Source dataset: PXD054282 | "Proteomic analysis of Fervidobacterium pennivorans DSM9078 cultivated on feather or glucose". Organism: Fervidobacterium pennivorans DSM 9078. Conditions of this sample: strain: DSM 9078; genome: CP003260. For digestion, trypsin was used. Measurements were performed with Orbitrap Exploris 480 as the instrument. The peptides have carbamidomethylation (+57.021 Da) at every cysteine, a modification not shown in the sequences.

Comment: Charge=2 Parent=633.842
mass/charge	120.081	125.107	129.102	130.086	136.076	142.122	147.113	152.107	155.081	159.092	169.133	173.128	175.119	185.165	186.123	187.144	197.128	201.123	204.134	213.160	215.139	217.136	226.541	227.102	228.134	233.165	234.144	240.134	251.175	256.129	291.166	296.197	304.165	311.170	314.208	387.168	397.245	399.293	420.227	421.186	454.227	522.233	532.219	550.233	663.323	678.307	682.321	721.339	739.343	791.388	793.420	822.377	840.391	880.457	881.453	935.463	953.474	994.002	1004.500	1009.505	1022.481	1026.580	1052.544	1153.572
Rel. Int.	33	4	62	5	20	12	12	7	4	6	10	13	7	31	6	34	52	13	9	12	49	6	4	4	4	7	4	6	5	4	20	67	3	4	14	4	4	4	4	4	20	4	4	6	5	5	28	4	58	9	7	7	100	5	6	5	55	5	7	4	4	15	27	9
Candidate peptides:
* LTVITGPMYSGK (prob. 99%)
Bond coverage: 9 of 11
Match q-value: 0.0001
Protein match: Thymidine kinase (tdk, H9UC68)
Protein's organism: Fervidobacterium pennivorans
Neutral mass: 1265.669 Da
Peak annotations: y8 at 840.391 | b3-H2O at 296.197 | y1-H2O at 129.102 | y7 at 739.343 | y9 at 953.474 | b2-H2O at 197.128 | b2 at 215.139 | a2 at 187.144 | internal VI-CO at 185.165 | y6 at 682.321 | y10 at 1052.544 | y3 at 291.166 | y4 at 454.227 | imm. Y at 136.076 | b3 at 314.208 | internal TV at 201.123 | internal TV-CO at 173.128 | y1 at 147.113 | internal VI at 213.160 | y2 at 204.134 | y8-H2O at 822.377 | y2-H2O at 186.123 | y1-NH3 at 130.086 | y9-H2O at 935.463 | internal TGPM at 387.168 | y7-H2O at 721.339 | internal TGP at 256.129 | internal GP at 155.081